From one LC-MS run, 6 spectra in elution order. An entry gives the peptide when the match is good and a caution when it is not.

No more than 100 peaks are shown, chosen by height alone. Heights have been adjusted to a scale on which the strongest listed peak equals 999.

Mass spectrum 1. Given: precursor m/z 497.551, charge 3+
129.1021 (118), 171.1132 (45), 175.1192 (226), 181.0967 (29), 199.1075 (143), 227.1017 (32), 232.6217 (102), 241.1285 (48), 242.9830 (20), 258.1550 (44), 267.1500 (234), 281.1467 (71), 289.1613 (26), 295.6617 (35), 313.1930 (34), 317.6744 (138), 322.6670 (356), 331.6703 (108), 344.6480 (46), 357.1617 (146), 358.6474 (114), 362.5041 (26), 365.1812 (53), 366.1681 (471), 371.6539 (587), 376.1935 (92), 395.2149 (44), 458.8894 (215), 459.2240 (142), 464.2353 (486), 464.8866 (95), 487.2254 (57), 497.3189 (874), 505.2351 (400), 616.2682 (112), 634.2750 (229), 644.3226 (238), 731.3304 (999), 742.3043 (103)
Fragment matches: no assignments
Proposed peptide: not identified

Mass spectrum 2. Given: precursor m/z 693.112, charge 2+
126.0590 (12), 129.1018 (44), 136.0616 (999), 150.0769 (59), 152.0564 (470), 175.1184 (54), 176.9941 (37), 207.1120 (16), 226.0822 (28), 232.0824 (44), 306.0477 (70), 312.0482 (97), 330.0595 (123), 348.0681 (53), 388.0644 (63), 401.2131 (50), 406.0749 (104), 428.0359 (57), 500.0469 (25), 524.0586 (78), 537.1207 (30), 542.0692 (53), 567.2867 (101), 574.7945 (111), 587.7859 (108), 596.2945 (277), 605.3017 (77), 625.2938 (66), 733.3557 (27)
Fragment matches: no assignments
Proposed peptide: no confident match

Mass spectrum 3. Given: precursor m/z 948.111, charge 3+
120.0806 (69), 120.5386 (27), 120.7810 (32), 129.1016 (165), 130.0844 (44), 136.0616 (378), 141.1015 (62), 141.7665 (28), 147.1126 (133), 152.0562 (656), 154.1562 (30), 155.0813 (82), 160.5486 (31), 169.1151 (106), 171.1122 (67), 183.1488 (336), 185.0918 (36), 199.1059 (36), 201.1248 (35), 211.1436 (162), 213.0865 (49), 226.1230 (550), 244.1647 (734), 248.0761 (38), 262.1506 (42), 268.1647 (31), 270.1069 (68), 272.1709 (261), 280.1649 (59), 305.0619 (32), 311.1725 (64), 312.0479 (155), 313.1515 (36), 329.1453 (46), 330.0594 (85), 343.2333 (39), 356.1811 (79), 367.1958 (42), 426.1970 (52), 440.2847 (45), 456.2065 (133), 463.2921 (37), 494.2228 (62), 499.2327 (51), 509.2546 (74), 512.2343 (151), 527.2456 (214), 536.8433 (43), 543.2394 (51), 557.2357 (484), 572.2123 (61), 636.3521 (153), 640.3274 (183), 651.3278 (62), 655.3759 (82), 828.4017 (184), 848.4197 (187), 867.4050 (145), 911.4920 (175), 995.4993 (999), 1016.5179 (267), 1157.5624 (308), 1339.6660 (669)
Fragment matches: no assignments
Proposed peptide: no confident match

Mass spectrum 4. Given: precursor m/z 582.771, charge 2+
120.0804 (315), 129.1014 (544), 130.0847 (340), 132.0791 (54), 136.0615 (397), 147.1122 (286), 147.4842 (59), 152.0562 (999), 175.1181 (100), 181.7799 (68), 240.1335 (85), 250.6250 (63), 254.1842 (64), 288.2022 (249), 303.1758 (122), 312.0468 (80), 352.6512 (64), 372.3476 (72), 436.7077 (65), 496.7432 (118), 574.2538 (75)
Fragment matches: no assignments
Proposed peptide: no peptide assigned

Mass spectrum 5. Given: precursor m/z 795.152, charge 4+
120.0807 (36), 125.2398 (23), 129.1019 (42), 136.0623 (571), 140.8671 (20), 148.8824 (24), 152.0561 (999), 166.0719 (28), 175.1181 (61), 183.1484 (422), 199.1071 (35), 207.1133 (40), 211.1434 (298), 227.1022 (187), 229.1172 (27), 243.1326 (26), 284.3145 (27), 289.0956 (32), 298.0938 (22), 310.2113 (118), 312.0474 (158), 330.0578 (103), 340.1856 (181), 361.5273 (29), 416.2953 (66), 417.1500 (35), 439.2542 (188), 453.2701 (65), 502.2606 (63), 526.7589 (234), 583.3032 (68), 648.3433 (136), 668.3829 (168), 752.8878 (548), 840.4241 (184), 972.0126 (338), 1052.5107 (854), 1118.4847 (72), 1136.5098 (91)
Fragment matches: no assignments
Proposed peptide: unidentified

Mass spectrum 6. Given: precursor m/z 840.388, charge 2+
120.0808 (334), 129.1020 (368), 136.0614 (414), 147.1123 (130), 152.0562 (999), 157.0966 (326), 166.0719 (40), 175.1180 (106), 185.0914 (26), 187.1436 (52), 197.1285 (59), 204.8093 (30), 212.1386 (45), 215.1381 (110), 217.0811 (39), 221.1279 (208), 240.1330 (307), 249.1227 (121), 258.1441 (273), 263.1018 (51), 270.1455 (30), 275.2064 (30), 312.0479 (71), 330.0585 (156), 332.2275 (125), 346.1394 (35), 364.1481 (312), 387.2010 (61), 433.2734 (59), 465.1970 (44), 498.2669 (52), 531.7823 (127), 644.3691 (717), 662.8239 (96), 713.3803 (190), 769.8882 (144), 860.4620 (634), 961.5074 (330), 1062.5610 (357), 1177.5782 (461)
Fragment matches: no assignments
Proposed peptide: no reliable match

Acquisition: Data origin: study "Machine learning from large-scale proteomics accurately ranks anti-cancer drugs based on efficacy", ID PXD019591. Derived from Homo sapiens. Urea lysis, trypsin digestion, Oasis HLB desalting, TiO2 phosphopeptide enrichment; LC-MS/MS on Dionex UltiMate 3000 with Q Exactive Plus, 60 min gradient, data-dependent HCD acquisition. Digestion: trypsin. The experiment used Q Exactive Plus as its mass spectrometer.